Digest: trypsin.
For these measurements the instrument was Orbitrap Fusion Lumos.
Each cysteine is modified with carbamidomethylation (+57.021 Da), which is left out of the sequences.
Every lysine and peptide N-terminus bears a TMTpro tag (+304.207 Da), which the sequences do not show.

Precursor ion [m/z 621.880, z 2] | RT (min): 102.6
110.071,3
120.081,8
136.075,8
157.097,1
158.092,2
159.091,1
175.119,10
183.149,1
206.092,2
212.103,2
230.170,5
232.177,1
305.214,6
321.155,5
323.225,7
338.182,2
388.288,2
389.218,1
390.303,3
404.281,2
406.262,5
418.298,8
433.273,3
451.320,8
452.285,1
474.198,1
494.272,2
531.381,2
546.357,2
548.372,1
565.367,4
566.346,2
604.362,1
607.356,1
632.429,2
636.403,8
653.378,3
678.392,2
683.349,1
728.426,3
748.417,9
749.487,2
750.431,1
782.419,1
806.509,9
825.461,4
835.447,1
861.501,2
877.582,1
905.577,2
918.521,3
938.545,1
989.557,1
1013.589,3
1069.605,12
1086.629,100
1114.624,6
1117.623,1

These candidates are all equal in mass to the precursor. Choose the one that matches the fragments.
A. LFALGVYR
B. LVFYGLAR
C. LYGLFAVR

Choice A (LFALGVYR). The number of matched b and y ions is 12 for A, 3 for B and 3 for C.

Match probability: 99%
Ion assignments: imm. F at 120.081, imm. Y at 136.075, y1-NH3 at 158.092, y1 at 175.119, whole tag at 305.214, y2-NH3 at 321.155, y2 at 338.182, internal FALG at 389.218, a1 at 390.303, b1 at 418.298, y4 at 494.272, b2 at 565.367, y5 at 607.356, b3 at 636.403, y6 at 678.392, b4 at 749.487, b5 at 806.509, y7 at 825.461, a6 at 877.582, b6 at 905.577